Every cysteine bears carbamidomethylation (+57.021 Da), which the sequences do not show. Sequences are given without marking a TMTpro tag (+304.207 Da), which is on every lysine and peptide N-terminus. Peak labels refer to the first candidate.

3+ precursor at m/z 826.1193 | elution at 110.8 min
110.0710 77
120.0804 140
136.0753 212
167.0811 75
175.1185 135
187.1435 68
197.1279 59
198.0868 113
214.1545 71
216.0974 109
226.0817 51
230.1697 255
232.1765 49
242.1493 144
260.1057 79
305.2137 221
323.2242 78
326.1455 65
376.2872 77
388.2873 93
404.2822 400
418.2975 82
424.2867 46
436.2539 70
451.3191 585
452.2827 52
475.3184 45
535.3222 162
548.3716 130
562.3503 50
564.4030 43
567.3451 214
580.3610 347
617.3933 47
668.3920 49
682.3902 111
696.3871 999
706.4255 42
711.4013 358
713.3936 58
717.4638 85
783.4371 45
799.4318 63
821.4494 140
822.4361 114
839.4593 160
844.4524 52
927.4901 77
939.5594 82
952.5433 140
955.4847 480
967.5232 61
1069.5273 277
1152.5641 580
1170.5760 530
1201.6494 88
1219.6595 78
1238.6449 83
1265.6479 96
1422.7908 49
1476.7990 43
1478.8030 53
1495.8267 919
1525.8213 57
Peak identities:
y_1 +K: 451.3191
y_2 +E: 580.3610
y_3 +M: 711.4013
y_4 +Q: 839.4593
y_5 +L: 952.5433
b_1 +V: 404.2822
b_2 +Y: 567.3451
b_3 +E: 696.3871
b_5 +MQ: 955.4847
b_6 +N: 1069.5273
b_7 +T: 1170.5760
y_2-H2O: 562.3503
y_4-H2O: 821.4494
y_4-NH3: 822.4361
b_7-H2O: 1152.5641
b_8-H2O: 1265.6479
a_1: 376.2872
a_3: 668.3920
a_5: 927.4901
internal NT-H2O: 198.0868
internal IQ-CO: 214.1545
internal NT: 216.0974
internal IQ: 242.1493
internal MQ: 260.1057
Imm-Y: 136.0753
whole tag: 305.2137
ID: VYEMQNTIQILQMEK, confident, 99%
PTMs: only the fixed ones
Formula: C97[13C]14H184N22[15N]4O32S2
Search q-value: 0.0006
Protein match: Thyroid hormone receptor interactor 11 (Trip11, B2RY51)
Location: 287-301
Observed mass: 2475.336 Da
Residues the ladder does not order: M4-Q5, I8-I10

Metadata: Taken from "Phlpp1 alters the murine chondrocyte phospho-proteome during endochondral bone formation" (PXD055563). The sample under study is from Mus musculus. Recorded for this sample: material: chondrocytes; extract: total protein (unenriched); fraction: 12. The digest was prepared with trypsin. The spectra were recorded on Orbitrap Fusion Lumos.